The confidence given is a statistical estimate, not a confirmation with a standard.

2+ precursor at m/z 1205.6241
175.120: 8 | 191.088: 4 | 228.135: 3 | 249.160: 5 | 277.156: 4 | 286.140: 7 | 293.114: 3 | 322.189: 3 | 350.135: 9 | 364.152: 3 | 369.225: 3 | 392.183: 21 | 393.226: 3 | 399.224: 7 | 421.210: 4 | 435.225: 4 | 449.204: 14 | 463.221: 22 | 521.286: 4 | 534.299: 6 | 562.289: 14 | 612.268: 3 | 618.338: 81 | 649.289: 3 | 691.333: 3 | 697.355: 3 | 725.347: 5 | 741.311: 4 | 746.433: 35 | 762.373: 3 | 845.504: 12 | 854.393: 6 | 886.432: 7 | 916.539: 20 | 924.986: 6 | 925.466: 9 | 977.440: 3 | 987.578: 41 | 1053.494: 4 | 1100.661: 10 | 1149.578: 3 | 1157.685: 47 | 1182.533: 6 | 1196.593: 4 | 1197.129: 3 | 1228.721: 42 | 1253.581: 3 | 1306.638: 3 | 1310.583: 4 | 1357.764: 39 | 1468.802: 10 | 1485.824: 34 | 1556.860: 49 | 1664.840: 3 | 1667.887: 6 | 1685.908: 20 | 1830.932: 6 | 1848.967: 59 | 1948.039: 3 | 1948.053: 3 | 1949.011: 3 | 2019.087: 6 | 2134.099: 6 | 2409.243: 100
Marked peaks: 175.120 is y1 +R, 322.189 is y2 +F, 393.226 is y3 +A, 521.286 is y5 +GA, 618.338 is y6 +P, 746.433 is y7 +K, 845.504 is y8 +V, 916.539 is y9 +A, 987.578 is y10 +A, 1100.661 is y11 +I, 1157.685 is y12 +G, 1228.721 is y13 +A, 1357.764 is y14 +E, 1485.824 is y15 +Q, 1556.860 is y16 +A, 1685.908 is y17 +E, 1848.967 is y18 +Y, 924.986 is y18++, 1948.039 is y19 +V, 2019.087 is y20 +A, 2134.099 is y21 +D, 277.156 is b2 +IY, 392.183 is b3 +D, 463.221 is b4 +A, 562.289 is b5 +V, 725.347 is b6 +Y, 854.393 is b7 +E, 1053.494 is b9 +AQ, 1182.533 is b10 +E, 1253.581 is b11 +A, 1468.802 is y15-NH3, 1667.887 is y17-H2O, 249.160 is a2, 435.225 is a4, 697.355 is a6, 286.140 is int(DAV), 293.114 is int(YE), 350.135 is int(YDA), 364.152 is int(YEA), 449.204 is int(YDAV)
Peptide matches:
* IYDAVYEAQEAGIAAVKPGAAFR | near certain
Molecular formula: C110H168N28O33
Monoisotopic mass: 2409.2329 Da
Error: +0.3 ppm
Backbone bonds with an ion: 20 of 22
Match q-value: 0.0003
Protein match: Xaa-Pro aminopeptidase (pepPI, A0ABY3Z1R9)
Position in protein: 334-356
Species: Streptomyces rimosus

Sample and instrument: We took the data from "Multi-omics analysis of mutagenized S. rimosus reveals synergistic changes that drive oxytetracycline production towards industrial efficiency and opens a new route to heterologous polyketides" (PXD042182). Species sampled: Streptomyces rimosus subsp. rimosus. Recorded for this sample: material: cells. The digesting enzyme was trypsin. Acquisition was done on Q Exactive HF. The peak lists were processed by MaxQuant, which moves fragments of known charge to their 1+ m/z.